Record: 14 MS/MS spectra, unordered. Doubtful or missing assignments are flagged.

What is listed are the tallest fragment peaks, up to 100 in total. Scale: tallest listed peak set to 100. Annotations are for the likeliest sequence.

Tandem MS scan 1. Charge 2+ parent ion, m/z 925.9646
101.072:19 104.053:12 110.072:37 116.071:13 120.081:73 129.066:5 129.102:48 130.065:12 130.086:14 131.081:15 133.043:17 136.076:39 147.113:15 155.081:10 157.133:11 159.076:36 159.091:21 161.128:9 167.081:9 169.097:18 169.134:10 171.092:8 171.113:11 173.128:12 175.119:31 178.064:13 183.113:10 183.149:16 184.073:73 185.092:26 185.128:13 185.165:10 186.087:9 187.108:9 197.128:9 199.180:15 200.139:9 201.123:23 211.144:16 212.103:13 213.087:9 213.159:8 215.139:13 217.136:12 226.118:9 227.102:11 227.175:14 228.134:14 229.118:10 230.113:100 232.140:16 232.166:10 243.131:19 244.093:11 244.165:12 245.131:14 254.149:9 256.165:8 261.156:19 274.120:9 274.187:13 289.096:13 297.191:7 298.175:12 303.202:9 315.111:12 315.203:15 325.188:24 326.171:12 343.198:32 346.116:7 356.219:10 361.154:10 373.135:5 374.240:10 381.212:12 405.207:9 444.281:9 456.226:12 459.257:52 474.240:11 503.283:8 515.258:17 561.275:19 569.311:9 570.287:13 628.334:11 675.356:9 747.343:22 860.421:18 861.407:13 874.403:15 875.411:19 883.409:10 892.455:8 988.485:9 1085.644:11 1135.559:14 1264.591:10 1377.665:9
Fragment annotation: -
Proposed peptides: no peptide assigned

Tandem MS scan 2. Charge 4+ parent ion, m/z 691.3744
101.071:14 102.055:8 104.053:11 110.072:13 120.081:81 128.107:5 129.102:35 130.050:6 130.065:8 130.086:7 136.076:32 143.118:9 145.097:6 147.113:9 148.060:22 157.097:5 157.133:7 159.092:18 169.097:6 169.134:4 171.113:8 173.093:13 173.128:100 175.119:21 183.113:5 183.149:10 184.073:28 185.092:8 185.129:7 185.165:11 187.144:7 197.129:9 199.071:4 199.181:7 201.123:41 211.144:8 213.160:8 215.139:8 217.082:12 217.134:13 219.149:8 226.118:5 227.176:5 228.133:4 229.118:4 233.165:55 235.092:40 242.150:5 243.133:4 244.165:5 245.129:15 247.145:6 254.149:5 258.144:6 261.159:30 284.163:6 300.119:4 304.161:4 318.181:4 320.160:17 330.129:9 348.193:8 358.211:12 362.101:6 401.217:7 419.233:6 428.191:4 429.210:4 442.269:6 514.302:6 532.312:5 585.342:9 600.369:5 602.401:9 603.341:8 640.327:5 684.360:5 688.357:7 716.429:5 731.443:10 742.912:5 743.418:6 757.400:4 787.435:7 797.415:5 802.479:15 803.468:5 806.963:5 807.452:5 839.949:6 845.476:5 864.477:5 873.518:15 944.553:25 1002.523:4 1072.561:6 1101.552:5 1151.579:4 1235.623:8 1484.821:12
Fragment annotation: 175.119 (y1); 602.401 (y5); 731.443 (y6); 802.479 (y7); 873.518 (y8); 944.553 (y9); 1484.821 (y14); 742.912 (y14(2+)); 806.963 (y15(2+)); 864.477 (y16(2+)); 201.123 (b2); 348.193 (b3); 183.113 (b2-H2O); 173.128 (a2); 330.129 (VDD internal); 362.101 (DDM internal); 428.191 (PGSW internal); 102.055 (imm E); 104.053 (imm M); 120.081 (imm F); 159.092 (imm W); 743.418 (y14(2+) isotope)
Proposed peptides: {"TVFIVDDMIDKPGSWIAAAETVVKR with an M+1 precursor": "very strong"}

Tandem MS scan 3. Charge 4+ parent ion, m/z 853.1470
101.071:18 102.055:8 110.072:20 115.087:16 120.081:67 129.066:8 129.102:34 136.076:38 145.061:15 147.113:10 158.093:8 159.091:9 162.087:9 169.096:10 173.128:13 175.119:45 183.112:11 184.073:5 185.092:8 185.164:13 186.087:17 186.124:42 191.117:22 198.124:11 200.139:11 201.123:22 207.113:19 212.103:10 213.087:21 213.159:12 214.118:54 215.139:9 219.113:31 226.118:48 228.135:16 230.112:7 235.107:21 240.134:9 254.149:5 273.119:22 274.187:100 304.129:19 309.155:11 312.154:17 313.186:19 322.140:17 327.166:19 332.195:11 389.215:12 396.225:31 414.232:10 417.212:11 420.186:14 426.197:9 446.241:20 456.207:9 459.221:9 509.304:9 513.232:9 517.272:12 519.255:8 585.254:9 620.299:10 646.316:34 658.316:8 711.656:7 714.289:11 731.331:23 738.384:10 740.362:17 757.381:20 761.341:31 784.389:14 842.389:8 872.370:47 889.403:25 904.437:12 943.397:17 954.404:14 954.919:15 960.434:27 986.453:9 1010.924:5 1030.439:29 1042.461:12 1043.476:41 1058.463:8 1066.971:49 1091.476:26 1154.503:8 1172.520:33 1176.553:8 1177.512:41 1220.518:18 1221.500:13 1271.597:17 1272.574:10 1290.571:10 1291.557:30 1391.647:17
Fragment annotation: 175.119 (y1); 274.187 (y2); 389.215 (y3); 517.272 (y4); 646.316 (y5); 761.341 (y6); 889.403 (y7); 960.434 (y8); 1091.476 (y9); 1220.518 (y10); 1291.557 (y11); 954.404 (y16(2+)); 1066.971 (y18(2+)); 711.656 (y18(3+)); 219.113 (b2); 332.195 (b3); 446.241 (b4); 658.316 (b6); 757.381 (b7); 1176.553 (b11); 158.093 (y1-NH3); 872.370 (y7-NH3); 943.397 (y8-NH3); 1058.463 (y18-NH3(2+)); 740.362 (b7-NH3); 191.117 (a2); 273.119 (SGQ internal); 309.155 (PQT-H2O internal); 312.154 (PDV internal); 327.166 (PQT internal); 396.225 (ALNP internal); 420.186 (FSGQ internal); 426.197 (NPDV internal); 456.207 (PQTE internal); 459.221 (PDVF internal); 585.254 (PQTEE internal); 714.289 (PQTEEE internal); 101.071 (imm Q); 102.055 (imm E); 120.081 (imm F)
Proposed peptides: {"FALNPDVFSGQVPQTEEEKAEMAQDEQDVR with an M+2 precursor": "strong"}

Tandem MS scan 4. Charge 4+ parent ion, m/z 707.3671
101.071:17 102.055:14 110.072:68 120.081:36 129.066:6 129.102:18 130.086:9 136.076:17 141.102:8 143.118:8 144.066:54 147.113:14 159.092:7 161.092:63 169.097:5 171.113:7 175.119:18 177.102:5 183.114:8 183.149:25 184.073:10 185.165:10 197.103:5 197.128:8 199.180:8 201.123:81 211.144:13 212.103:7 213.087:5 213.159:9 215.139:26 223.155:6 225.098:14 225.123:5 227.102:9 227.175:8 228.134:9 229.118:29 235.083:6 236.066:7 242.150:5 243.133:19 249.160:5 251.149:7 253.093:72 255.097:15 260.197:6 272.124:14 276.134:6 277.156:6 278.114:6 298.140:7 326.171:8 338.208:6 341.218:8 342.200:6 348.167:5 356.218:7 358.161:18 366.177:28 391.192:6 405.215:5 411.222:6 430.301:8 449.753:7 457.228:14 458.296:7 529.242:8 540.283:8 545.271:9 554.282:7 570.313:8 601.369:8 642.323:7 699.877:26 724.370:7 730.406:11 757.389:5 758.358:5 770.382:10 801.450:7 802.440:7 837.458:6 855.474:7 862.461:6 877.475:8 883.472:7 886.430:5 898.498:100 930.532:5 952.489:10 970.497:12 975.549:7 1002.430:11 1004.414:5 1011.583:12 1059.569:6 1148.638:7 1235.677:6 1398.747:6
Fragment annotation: 147.113 (y1); 260.197 (y2); 430.301 (y4); 930.532 (y8); 1059.569 (y9); 1398.747 (y12); 699.877 (y12(2+)); 757.389 (y13(2+)); 886.430 (y15(2+)); 229.118 (b2); 358.161 (b3); 457.228 (b4); 570.313 (b5); 129.102 (y1-H2O); 130.086 (y1-NH3); 201.123 (a2); 101.071 (imm Q); 102.055 (imm E)
Proposed peptides: {"DIEVLVQSAVEEDPELEKQEDGLIK with an M+1 precursor": "very strong"}

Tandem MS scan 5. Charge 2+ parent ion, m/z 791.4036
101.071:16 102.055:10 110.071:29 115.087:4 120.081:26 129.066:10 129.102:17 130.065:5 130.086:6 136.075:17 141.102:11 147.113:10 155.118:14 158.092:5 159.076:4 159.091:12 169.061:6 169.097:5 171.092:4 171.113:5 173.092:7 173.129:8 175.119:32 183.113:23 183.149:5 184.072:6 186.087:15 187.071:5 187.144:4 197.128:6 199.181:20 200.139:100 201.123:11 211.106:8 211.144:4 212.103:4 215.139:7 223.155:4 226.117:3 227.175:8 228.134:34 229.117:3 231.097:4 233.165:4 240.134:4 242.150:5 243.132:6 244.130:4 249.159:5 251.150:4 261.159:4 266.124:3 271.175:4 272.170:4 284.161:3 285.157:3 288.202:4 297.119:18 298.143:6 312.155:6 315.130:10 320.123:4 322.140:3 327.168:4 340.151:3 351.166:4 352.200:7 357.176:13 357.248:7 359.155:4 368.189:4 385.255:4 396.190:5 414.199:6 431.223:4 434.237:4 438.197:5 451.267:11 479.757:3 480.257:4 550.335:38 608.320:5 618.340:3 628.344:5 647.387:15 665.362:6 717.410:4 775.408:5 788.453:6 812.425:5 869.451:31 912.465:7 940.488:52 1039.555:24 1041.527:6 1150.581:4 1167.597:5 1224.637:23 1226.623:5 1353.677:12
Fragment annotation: 175.119 (y1); 288.202 (y2); 451.267 (y3); 550.335 (y4); 665.362 (y5); 812.425 (y6); 869.451 (y7); 940.488 (y8); 1039.555 (y9); 1224.637 (y11); 1353.677 (y12); 228.134 (b2); 357.176 (b3); 414.199 (b4); 158.092 (y1-NH3); 271.175 (y2-NH3); 434.237 (y3-NH3); 1150.581 (y10-NH3); 211.106 (b2-NH3); 340.151 (b3-NH3); 396.190 (b4-H2O); 200.139 (a2); 129.066 (AG internal); 159.076 (EG-CO internal); 169.061 (EG-H2O internal); 171.113 (VA internal); 186.087 (GQ internal); 187.071 (EG internal); 215.139 (IE-CO internal); 243.132 (IE internal); 285.157 (GQV internal); 297.119 (EGQ-H2O internal); 315.130 (EGQ internal); 320.123 (GFD internal); 101.071 (imm Q); 102.055 (imm E); 120.081 (imm F); 136.075 (imm Y)
Proposed peptides: {"NIEGQVAGFDVYIR with an M+1 precursor": "very strong"}

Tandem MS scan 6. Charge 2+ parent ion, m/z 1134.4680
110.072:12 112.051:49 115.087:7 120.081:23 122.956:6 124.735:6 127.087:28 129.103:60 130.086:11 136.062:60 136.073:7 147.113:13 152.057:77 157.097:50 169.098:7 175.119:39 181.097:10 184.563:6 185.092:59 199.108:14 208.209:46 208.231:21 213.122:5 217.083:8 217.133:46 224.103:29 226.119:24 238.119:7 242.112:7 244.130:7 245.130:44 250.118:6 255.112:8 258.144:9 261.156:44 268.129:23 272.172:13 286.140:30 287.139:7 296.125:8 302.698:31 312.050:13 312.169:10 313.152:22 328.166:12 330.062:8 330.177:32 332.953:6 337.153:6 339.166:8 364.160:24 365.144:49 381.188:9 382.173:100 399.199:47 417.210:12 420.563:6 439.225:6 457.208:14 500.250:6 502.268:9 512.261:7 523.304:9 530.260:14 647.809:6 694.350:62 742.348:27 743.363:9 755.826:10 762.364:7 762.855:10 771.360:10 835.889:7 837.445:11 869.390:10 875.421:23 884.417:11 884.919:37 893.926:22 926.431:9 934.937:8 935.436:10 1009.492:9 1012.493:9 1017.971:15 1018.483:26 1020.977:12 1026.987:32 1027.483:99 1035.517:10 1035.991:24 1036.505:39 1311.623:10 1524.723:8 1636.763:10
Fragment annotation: 147.113 (y1); 261.156 (y2); 185.092 (b2); 286.140 (b3); 530.260 (b5); 742.348 (b7); 1027.483 (b9); 129.103 (y1-H2O); 130.086 (y1-NH3); 244.130 (y2-NH3); 330.177 (y3-H3PO4); 417.210 (y4-H3PO4); 268.129 (b3-H2O); 157.097 (a2); 258.144 (a3); 502.268 (a5); 457.208 (PFPD internal); 120.081 (imm F)
Proposed peptides: {"SPTPFPDERPSS[Phospho]ATTTSS[Phospho]NK with an M+1 precursor": "very weak", "SPTPFPDERPS[Phospho]SATTTSS[Phospho]NK with an M+1 precursor": "very weak", "SPTPFPDERPSSAT[Phospho]TTSS[Phospho]NK with an M+1 precursor": "very weak", "SPTPFPDERPSSATTT[Phospho]SS[Phospho]NK with an M+1 precursor": "very weak"}
The site of the modification is ambiguous.

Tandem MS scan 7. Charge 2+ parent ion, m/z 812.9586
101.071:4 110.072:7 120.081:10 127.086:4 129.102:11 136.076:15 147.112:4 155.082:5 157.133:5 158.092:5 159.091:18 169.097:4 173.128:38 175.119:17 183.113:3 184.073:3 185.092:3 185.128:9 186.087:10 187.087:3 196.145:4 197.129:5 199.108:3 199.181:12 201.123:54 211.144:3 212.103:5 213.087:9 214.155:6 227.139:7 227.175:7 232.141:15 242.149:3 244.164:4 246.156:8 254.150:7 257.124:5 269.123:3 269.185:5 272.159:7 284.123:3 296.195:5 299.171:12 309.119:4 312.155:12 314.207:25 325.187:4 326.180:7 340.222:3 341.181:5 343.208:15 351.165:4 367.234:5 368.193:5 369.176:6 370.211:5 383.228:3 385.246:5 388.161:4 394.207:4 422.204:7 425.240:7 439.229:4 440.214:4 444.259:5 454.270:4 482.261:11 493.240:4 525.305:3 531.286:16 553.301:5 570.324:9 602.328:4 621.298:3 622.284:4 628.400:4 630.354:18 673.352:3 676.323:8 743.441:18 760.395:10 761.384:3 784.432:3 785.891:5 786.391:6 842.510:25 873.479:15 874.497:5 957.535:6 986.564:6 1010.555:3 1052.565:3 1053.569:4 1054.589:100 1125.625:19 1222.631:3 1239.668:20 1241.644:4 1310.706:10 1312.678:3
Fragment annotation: 175.119 (y1); 246.156 (y2); 343.208 (y3); 444.259 (y4); 531.286 (y5); 630.354 (y6); 743.441 (y7); 842.510 (y8); 957.535 (y9); 1054.589 (y10); 1125.625 (y11); 1239.668 (y12); 1310.706 (y13); 201.123 (b2); 314.207 (b3); 385.246 (b4); 570.324 (b6); 158.092 (y1-NH3); 326.180 (y3-NH3); 1222.631 (y12-NH3); 183.113 (b2-H2O); 296.195 (b3-H2O); 367.234 (b4-H2O); 482.261 (b5-NH3); 553.301 (b6-NH3); 173.128 (a2); 157.133 (LA-CO internal); 169.097 (AP internal); 185.092 (PD-CO internal); 185.128 (LA internal); 186.087 (AN internal); 199.108 (TP internal); 199.181 (LL-CO internal); 213.087 (PD internal); 227.175 (LL internal); 257.124 (ANA internal); 284.123 (APD internal); 299.171 (LAN internal); 312.155 (PDV internal); 370.211 (LANA internal); 425.240 (PDVI internal)
Proposed peptides: {"SLLANAPDVIVSTPAR with an M+1 precursor": "very strong"}

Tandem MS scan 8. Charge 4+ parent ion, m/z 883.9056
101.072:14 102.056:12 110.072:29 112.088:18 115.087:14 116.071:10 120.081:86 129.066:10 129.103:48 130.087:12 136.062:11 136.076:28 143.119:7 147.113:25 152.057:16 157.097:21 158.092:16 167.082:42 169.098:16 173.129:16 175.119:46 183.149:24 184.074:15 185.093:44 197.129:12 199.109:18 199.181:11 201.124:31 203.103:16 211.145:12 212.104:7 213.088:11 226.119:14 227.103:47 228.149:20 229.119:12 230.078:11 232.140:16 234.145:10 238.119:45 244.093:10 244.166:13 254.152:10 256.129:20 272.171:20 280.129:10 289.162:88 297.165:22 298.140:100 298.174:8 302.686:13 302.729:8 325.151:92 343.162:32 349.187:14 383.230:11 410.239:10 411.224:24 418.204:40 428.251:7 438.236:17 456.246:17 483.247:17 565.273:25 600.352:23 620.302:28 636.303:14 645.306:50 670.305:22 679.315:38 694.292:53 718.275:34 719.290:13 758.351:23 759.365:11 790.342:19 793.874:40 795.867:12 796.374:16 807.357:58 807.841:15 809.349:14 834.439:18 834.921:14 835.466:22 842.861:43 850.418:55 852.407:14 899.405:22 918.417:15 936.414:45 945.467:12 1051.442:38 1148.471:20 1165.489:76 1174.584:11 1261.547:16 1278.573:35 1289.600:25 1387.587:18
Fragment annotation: 175.119 (y1); 232.140 (y2); 289.162 (y3); 418.204 (y4); 565.273 (y5); 679.315 (y6); 936.414 (y8); 1051.442 (y9); 1165.489 (y10); 1278.573 (y11); 228.149 (b2); 718.275 (b5); 1387.587 (b11); 694.292 (b11(2+)); 842.861 (b14(2+)); 899.405 (b15(2+)); 158.092 (y1-NH3); 790.342 (y7-NH3); 918.417 (y8-H2O); 1148.471 (y10-NH3); 1261.547 (y11-NH3); 297.165 (b3-H3PO4); 483.247 (b4-H3PO4); 620.302 (b5-H3PO4); 945.467 (b8-H3PO4); 1174.584 (b10-H3PO4); 1289.600 (b11-H3PO4); 645.306 (b11-H3PO4(2+)); 758.351 (b13-H3PO4(2+)); 793.874 (b14-H3PO4(2+)); 850.418 (b15-H3PO4(2+)); 157.097 (PS-CO internal); 167.082 (PS-H2O internal); 173.129 (SL-CO internal); 183.149 (PL-CO internal); 185.093 (PS internal); 199.109 (PE-CO internal); 201.124 (SL internal); 211.145 (PL internal); 213.088 (DP internal); 227.103 (PE internal); 229.119 (LD internal); 230.078 (ND internal); 238.119 (PSA-H2O internal); 244.093 (DQ internal); 256.129 (PSA internal); 280.129 (PEA-H2O internal); 298.140 (PEA internal); 298.174 (LPS internal); 343.162 (LND internal); 411.224 (PEAL internal); 428.251 (SLLN internal); 456.246 (LLND internal); 670.305 (PLDQTD internal); 101.072 (imm Q); 102.056 (imm E); 110.072 (imm H); 112.088 (imm R-NH3); 120.081 (imm F)
Proposed peptides: {"RAS[Phospho]WHPLDQTDPEALPSASLLNDEQNFEGGR with an M+2 precursor": "very strong"}

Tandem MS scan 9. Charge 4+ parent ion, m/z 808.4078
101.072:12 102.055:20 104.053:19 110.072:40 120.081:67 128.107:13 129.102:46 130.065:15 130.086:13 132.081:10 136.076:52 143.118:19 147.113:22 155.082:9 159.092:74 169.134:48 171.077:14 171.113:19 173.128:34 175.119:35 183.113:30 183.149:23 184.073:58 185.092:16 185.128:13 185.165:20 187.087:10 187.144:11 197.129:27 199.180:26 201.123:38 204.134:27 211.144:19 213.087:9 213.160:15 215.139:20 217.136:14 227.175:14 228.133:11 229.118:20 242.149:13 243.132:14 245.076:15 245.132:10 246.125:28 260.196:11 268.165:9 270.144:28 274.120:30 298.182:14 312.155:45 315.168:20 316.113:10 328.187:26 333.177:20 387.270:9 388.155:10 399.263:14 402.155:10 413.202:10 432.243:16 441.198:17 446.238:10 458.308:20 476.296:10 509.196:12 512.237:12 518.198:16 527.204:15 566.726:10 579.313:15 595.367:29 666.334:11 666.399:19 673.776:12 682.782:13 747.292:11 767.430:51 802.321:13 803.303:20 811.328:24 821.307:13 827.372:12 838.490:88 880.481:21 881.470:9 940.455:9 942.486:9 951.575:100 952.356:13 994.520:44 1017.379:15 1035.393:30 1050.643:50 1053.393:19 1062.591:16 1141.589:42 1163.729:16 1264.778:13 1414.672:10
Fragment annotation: 175.119 (y1); 387.270 (y3); 458.308 (y4); 595.367 (y5); 298.182 (y5(2+)); 666.399 (y6); 838.490 (y8); 951.575 (y9); 476.296 (y9(2+)); 1050.643 (y10); 1163.729 (y11); 1264.778 (y12); 821.307 (b8); 952.356 (b9); 1053.393 (b10); 527.204 (b10(2+)); 682.782 (b13(2+)); 747.292 (b14(2+)); 811.328 (b16(2+)); 803.303 (b8-H2O); 402.155 (b8-H2O(2+)); 1035.393 (b10-H2O); 518.198 (b10-H2O(2+)); 566.726 (b11-H2O(2+)); 673.776 (b13-H2O(2+)); 802.321 (b16-H2O(2+)); 102.055 (a1); 242.149 (AGL internal); 312.155 (PVD internal); 316.113 (DEA internal); 413.202 (TPVD internal); 441.198 (PVDE internal); 512.237 (PVDEA internal); 104.053 (imm M); 110.072 (imm H)
Proposed peptides: {"ESDGAHSHMTPVDEAGLETTLVLATAHALVR with an M+2 precursor": "very strong"}

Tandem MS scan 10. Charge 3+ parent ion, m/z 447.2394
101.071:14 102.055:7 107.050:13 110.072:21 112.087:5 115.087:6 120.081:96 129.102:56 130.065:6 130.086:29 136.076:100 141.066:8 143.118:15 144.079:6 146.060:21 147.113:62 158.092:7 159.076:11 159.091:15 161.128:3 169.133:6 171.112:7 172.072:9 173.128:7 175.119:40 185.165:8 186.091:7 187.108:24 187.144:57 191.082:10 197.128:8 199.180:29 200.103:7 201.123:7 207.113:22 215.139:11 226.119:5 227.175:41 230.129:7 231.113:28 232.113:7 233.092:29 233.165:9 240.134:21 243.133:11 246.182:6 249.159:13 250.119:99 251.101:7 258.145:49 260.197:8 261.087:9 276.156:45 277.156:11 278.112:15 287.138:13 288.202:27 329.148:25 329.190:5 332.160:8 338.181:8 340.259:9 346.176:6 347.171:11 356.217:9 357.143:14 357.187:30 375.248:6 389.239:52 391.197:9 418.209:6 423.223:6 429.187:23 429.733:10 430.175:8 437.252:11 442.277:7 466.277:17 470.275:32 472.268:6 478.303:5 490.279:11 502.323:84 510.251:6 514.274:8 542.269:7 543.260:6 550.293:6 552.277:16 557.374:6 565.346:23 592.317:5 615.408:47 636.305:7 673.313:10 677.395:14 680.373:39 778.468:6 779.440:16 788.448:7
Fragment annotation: 147.113 (y1); 276.156 (y2); 423.223 (y3); 510.251 (y4); 673.313 (y5); 357.187 (b3); 470.275 (b4); 129.102 (y1-H2O); 130.086 (y1-NH3); 258.145 (y2-H2O); 550.293 (b5-NH3); 329.190 (a3); 442.277 (a4); 102.055 (imm E); 112.087 (imm R-NH3); 120.081 (imm F); 136.076 (imm Y)
Proposed peptides: {"RAEIPVYSFEK with an M+1 precursor": "very strong"}

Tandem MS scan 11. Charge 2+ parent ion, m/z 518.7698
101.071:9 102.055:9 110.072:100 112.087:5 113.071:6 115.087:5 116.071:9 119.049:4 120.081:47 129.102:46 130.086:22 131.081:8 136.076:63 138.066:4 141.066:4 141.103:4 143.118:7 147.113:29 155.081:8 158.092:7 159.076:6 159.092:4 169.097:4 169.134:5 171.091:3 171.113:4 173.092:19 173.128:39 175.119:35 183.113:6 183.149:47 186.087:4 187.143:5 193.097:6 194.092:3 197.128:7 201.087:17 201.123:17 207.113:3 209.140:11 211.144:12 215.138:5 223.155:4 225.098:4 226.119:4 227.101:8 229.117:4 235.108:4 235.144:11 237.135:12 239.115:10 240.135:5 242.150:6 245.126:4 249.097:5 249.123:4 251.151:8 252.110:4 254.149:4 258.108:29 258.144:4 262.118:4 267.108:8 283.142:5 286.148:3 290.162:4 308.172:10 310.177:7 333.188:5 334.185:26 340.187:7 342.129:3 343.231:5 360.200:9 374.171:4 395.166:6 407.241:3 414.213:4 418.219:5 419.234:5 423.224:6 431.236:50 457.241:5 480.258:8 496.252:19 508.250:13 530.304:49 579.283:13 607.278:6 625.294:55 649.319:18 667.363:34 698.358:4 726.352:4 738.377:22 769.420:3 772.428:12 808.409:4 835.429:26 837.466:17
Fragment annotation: 147.113 (y1); 310.177 (y2); 457.241 (y3); 769.420 (y7); 267.108 (b2); 395.166 (b4); 508.250 (b5); 579.283 (b6); 726.352 (b7); 129.102 (y1-H2O); 130.086 (y1-NH3); 249.097 (b2-H2O); 239.115 (a2); 480.258 (a5); 698.358 (a7); 242.150 (GAL internal); 258.108 (EGA internal); 102.055 (imm E); 110.072 (imm H); 120.081 (imm F); 136.076 (imm Y)
Proposed peptides: {"HEGALAFYK with an M+1 precursor": "moderate"}

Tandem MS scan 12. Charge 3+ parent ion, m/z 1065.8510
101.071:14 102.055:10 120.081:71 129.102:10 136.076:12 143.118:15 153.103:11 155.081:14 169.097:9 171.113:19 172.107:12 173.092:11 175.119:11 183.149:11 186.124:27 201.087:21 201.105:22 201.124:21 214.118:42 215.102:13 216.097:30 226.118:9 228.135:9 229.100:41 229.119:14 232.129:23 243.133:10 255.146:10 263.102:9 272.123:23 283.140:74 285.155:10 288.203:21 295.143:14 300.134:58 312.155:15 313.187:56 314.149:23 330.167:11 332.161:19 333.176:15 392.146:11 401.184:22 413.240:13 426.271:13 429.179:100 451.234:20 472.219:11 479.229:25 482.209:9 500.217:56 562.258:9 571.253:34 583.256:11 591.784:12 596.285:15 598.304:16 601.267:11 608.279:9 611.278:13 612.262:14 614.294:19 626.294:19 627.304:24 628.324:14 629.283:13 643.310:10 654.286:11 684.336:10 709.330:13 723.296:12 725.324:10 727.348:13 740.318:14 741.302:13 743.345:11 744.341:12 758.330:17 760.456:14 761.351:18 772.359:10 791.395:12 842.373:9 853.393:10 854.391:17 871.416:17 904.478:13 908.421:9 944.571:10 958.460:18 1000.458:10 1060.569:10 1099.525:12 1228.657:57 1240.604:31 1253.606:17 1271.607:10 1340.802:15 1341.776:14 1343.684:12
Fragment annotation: 232.129 (y2); 333.176 (y3); 627.304 (y5); 958.460 (y8); 1240.604 (y11); 229.119 (b2); 330.167 (b3); 629.283 (b7); 758.330 (b8); 871.416 (b9); 1000.458 (b10); 1099.525 (b11); 1271.607 (b13); 214.118 (y2-H2O); 215.102 (y2-NH3); 312.155 (b3-H2O); 611.278 (b7-H2O); 612.262 (b7-NH3); 740.318 (b8-H2O); 741.302 (b8-NH3); 853.393 (b9-H2O); 854.391 (b9-NH3); 1253.606 (b13-H2O); 201.124 (a2); 272.123 (AEA internal); 283.140 (PGQ internal); 314.149 (PSF-H2O internal); 332.161 (PSF internal); 401.184 (TAPM internal); 429.179 (PMAE internal); 479.229 (PSFF internal); 500.217 (PMAEA internal); 571.253 (PMAEAA internal); 614.294 (PGQPSF internal); 626.294 (PSFFF internal); 727.348 (PSFFFT internal); 101.071 (imm Q); 102.055 (imm E); 120.081 (imm F)
Proposed peptides: {"DLTNGGAEIEVTAPMAEAALPGQPSFFFTNV with an M+1 precursor": "strong"}

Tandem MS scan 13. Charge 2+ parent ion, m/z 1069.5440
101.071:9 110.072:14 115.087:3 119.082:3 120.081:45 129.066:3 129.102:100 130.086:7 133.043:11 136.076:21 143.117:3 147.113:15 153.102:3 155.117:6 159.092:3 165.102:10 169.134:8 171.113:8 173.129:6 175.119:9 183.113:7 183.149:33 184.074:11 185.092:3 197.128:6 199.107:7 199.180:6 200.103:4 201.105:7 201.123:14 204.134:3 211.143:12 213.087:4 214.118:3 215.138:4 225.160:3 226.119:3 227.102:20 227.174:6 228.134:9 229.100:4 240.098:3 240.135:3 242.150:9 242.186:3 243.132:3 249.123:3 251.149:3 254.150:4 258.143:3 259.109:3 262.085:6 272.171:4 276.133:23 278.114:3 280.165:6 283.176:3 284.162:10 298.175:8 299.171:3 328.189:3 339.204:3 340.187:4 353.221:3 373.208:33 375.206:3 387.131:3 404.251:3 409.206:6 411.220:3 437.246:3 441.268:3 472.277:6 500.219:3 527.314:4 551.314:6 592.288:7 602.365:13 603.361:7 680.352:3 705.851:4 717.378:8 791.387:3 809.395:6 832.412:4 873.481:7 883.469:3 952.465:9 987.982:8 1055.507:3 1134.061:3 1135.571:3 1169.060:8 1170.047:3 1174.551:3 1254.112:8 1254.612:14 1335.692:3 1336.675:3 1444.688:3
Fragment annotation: 147.113 (y1); 373.208 (y3); 472.277 (y4); 832.412 (y7); 1135.571 (y10); 1335.692 (y12); 201.123 (b2); 129.102 (y1-H2O); 130.086 (y1-NH3); 258.143 (y2-H2O); 183.113 (b2-H2O); 284.162 (b3-H2O); 173.129 (a2); 340.187 (PEL internal); 387.131 (C[Carbamidomethyl]PE internal); 500.219 (C[Carbamidomethyl]PEL internal); 120.081 (imm F); 133.043 (imm C(cam))
Proposed peptides: {"LSTC[Carbamidomethyl]PELSLGVFC[Carbamidomethyl]TVVPEK with an M+2 precursor": "moderate"}

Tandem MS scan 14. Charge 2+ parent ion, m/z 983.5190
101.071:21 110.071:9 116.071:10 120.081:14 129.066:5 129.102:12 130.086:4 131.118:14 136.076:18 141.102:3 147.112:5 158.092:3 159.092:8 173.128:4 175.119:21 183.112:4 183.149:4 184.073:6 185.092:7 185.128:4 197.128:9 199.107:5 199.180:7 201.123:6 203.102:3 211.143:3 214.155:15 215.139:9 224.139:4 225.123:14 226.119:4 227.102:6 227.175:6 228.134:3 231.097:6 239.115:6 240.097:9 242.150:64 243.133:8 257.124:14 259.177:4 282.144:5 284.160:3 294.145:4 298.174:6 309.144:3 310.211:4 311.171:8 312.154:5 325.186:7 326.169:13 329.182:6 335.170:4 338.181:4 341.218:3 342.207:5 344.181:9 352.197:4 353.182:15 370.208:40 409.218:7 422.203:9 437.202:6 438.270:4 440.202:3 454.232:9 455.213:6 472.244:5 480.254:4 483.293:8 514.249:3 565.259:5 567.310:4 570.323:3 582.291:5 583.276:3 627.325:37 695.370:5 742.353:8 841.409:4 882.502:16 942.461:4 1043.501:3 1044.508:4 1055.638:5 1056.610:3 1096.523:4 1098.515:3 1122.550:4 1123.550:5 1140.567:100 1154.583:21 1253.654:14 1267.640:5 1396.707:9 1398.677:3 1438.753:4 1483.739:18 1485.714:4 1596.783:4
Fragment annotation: 175.119 (y1); 338.181 (y2); 409.218 (y3); 480.254 (y4); 627.325 (y5); 742.353 (y6); 841.409 (y7); 942.461 (y8); 1043.501 (y9); 1140.567 (y10); 1253.654 (y11); 1396.707 (y12); 1483.739 (y13); 242.150 (b2); 370.208 (b3); 483.293 (b4); 570.323 (b5); 158.092 (y1-NH3); 1122.550 (y10-H2O); 1123.550 (y10-NH3); 224.139 (b2-H2O); 225.123 (b2-NH3); 352.197 (b3-H2O); 353.182 (b3-NH3); 695.370 (b6-H2O); 214.155 (a2); 342.207 (a3); 173.128 (LS-CO internal); 183.112 (LS-H2O internal); 183.149 (LP-CO internal); 185.092 (TT-H2O internal); 199.107 (PT internal); 201.123 (LS internal); 203.102 (TT internal); 211.143 (LP internal); 231.097 (SE[Methyl] internal); 257.124 (QQ internal); 311.171 (QLS-H2O internal); 326.169 (LSE[Methyl]-H2O internal); 329.182 (QLS internal); 344.181 (LSE[Methyl] internal); 514.249 (PTTVD internal); 101.071 (imm Q); 120.081 (imm F); 136.076 (imm Y); 1044.508 (y9 isotope)
Proposed peptides: {"LQQLSE[Methyl]LPTTVDFAAYR": "strong"}

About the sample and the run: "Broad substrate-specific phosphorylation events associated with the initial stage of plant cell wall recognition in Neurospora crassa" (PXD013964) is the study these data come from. The analysed material came from Neurospora crassa. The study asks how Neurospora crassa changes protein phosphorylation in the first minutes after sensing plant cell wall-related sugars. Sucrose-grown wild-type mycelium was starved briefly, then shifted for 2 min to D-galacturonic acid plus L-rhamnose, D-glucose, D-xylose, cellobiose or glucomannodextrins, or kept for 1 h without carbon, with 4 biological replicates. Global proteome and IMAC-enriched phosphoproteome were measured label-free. The digesting enzyme was trypsin. Source instrument: Q Exactive.